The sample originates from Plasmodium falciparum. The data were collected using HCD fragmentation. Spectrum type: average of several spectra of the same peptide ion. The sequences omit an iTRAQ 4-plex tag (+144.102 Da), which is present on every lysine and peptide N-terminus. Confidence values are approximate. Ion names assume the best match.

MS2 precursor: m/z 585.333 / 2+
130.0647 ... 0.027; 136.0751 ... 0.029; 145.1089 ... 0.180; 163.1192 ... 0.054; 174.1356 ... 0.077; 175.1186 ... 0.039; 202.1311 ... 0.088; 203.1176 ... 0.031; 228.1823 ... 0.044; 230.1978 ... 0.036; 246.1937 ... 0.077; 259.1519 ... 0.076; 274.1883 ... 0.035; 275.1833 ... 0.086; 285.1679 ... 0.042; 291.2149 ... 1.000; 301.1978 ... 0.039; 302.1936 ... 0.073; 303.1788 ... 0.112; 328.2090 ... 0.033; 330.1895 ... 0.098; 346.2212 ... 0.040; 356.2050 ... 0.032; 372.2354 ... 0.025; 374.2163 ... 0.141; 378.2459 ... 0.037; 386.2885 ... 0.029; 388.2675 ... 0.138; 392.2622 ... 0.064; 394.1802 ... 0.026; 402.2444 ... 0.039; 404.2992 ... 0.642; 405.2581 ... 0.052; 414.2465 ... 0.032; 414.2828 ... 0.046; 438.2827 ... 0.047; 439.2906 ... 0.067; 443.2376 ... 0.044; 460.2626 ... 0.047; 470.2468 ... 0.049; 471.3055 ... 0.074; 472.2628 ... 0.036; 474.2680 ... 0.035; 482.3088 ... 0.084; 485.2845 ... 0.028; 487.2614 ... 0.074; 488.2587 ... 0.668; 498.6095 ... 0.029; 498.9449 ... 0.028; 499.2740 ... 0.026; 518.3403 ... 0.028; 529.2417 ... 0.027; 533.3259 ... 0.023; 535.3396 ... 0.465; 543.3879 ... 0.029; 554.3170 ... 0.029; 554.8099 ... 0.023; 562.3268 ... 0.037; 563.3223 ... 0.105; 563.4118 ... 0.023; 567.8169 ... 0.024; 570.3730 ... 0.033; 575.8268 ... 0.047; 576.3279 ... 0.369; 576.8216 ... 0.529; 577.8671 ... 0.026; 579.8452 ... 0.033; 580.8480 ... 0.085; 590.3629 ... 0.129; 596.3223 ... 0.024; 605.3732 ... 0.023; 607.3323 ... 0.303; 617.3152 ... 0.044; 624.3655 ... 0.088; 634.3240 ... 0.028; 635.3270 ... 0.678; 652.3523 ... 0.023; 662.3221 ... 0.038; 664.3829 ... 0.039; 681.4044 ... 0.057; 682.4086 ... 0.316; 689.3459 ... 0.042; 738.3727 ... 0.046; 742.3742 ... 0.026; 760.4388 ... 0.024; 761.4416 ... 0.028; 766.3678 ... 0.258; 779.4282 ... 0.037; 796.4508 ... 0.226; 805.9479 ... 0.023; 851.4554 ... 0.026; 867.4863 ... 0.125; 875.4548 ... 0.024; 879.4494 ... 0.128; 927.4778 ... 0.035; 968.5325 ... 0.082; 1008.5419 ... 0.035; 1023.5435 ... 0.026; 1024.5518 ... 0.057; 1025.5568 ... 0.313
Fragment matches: 291.2149 is y1; 404.2992 is y2; 535.3396 is y3; 682.4086 is y4; 796.4508 is y5; 867.4863 is y6; 968.5325 is y7; 202.1311 is b1; 303.1788 is b2; 374.2163 is b3; 488.2587 is b4; 635.3270 is b5; 766.3678 is b6; 879.4494 is b7; 274.1883 is y1-NH3; 386.2885 is y2-H2O; 779.4282 is y5-NH3; 285.1679 is b2-H2O; 356.2050 is b3-H2O; 470.2468 is b4-H2O; 617.3152 is b5-H2O; 174.1356 is a1; 275.1833 is a2; 346.2212 is a3; 460.2626 is a4; 607.3323 is a5; 738.3727 is a6; 851.4554 is a7; 576.3279 is p-H2O++; 576.8216 is p-NH3++; 145.1089 is tag ion
Interpretation: GTANFMIK
Confidence: secure
Alternative assignments: none
PTMs: only the fixed ones; Calculated monoisotopic mass: 1168.6518 Da; Cleavages seen: 7 of 7; Order not fixed by the main ion series: none